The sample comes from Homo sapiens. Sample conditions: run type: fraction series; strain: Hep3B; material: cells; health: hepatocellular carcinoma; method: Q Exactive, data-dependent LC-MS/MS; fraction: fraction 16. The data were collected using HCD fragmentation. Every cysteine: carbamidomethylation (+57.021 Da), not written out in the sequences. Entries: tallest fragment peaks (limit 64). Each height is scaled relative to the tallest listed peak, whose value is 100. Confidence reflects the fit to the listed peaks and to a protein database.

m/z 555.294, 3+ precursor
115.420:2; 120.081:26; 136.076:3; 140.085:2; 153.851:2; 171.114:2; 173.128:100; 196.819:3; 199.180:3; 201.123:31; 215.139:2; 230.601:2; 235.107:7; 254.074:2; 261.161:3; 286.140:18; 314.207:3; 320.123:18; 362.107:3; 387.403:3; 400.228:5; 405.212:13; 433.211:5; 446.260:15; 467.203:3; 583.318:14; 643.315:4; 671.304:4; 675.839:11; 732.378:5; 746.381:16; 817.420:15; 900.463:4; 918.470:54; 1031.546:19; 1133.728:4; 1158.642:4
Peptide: SLLGDFLTAYHGLEK, probability 0.99
Elemental formula: C77H118N18O23 | Backbone bonds with an ion: 8 of 14 | From protein: E3 ubiquitin-protein ligase TRIM56 (TRIM56, Q9BRZ2) | Location: 710-724 | Organism: Homo sapiens
Ions assigned:
  173.128 a2
  918.470 y8
  201.123 b2
  120.081 immonium F
  1031.546 y9
  320.123 int(GDF)
  286.140 int(LGD)
  746.381 y6
  817.420 y7
  446.260 y4
  583.318 y5
  675.839 y12²⁺
  235.107 int(AY)
  732.378 y13²⁺
  900.463 y8-H2O
  314.207 b3
  261.161 int(FL)
  136.076 immonium Y
  215.139 int(LT)
  171.114 int(LG)